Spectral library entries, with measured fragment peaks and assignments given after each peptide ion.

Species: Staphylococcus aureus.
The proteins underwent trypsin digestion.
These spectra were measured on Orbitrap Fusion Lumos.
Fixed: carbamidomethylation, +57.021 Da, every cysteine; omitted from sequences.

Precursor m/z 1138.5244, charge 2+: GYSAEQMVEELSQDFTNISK
136.075 10.3 (imm Y);
193.097 15.2 (a2);
221.092 12.2 (b2);
234.144 27.5 (y2);
258.108 16.2 (internal EQ);
288.119 11.9 (internal SAE);
290.113 30.2 (b3-H2O);
308.124 17.5 (b3);
329.145 11.3 (internal AEQ);
347.229 10.3 (y3);
361.151 18.1 (b4-H2O);
416.178 12.3 (internal SAEQ);
461.272 24.9 (y4);
478.194 9.4 (internal SQDF);
490.194 12.2 (b5-H2O);
508.204 11.9 (b5);
547.219 12.0;
562.320 34.6 (y5);
591.271 10.7;
636.264 11.1 (b6);
702.304 14.5;
709.387 40.1 (y6);
767.305 18.1 (b7);
789.350 10.3;
806.371 20.0;
824.415 37.9 (y7);
866.373 9.1 (b8);
935.441 15.4 (y8-NH3);
952.472 19.8 (y8);
1022.482 9.8 (y9-NH3);
1039.505 83.3 (y9);
1152.587 51.3 (y10);
1263.618 12.4 (y11-H2O);
1281.629 46.8 (y11);
1392.655 26.9 (y12-H2O);
1410.672 100.0 (y12);
1509.740 70.6 (y13);
1640.778 49.9 (y14);
1751.810 17.2 (y15-NH3);
1768.832 11.9 (y15)
ID confidence: firm, 99%

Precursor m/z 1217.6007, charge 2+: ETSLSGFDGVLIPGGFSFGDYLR
175.118 2.3 (y1);
300.118 2.4 (b3-H2O);
407.156 1.6 (internal SGFD);
413.202 1.8 (b4-H2O);
451.266 7.8 (y3);
545.233 1.2;
563.247 1.7;
589.277 1.1;
676.326 1.4;
765.321 1.2;
857.415 2.5 (y7);
876.383 1.1;
975.434 1.1 (b10-H2O);
1118.528 2.4 (y10);
1197.563 3.1 (y11-H2O);
1215.578 100.0 (y11);
1232.615 1.4;
1328.664 12.0 (y12);
1345.703 1.2;
1441.745 20.3 (y13);
1540.828 1.6 (y14);
1541.807 1.1;
1597.838 10.9 (y15);
1599.856 1.1;
1678.800 1.1;
1712.864 4.6 (y16);
1858.913 1.2;
1916.946 2.5 (y18)
ID confidence: firm, 99%